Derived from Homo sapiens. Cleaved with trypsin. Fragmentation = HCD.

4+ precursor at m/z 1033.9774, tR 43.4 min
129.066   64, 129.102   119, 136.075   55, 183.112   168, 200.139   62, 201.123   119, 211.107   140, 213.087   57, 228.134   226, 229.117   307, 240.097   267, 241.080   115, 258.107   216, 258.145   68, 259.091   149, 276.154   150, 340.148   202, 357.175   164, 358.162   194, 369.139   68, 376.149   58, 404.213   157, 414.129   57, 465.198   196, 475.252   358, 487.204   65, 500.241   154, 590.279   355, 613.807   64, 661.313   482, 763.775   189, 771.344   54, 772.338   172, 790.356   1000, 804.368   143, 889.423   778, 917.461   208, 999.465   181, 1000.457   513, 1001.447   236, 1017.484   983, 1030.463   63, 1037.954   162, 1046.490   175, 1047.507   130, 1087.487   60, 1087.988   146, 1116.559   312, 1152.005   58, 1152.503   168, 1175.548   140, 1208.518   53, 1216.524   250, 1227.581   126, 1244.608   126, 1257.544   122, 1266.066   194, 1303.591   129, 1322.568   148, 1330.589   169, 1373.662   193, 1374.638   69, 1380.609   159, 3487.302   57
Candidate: TKSTEEQLEEQQQQEEEVEEVEVEQVQVEADAQEK as its M+1 isotope (prob. 0.90)
Modifications: none
Calculated mass: 4130.8775 Da
Bond coverage: 22 of 34
Taxon: Homo sapiens
Order not fixed by the main ion series: T1-Q7, Q12-E17, E34-K35
Explained peaks: 129.102 (y1-H2O); 200.139 (internal QV-CO); 201.123 (internal EV-CO); 211.107 (internal EV-H2O); 228.134 (internal QV); 229.117 (internal EV); 240.097 (internal EQ-H2O); 241.080 (internal EE-H2O); 258.107 (internal EQ); 258.145 (y2-H2O); 259.091 (internal EE); 276.154 (y2); 340.148 (internal EEV-H2O); 357.175 (internal VEQ); 358.162 (internal EEV); 404.213 (y3); 475.252 (y4); 487.204 (internal EEEV); 500.241 (y9-H2O^2+); 590.279 (y5); 613.807 (y11-H2O^2+); 661.313 (y6); 771.344 (b13-H2O^2+); 772.338 (y7-H2O); 790.356 (y7); 804.368 (b7); 889.423 (y8); 917.461 (b8); 999.465 (y9-H2O); 1000.457 (y9-NH3); 1017.484 (y9); 1037.954 (b17^2+); 1046.490 (b9); 1087.487 (b18^2+); 1087.988 (b18^2+ 13C); 1116.559 (y10); 1152.005 (b19^2+); 1152.503 (b19^2+ 13C); 1175.548 (b10); 1216.524 (b20^2+); 1227.581 (y11-NH3); 1244.608 (y11); 1257.544 (b21-NH3^2+); 1266.066 (b21^2+); 1303.591 (b11); 1330.589 (b22^2+); 1373.662 (y12)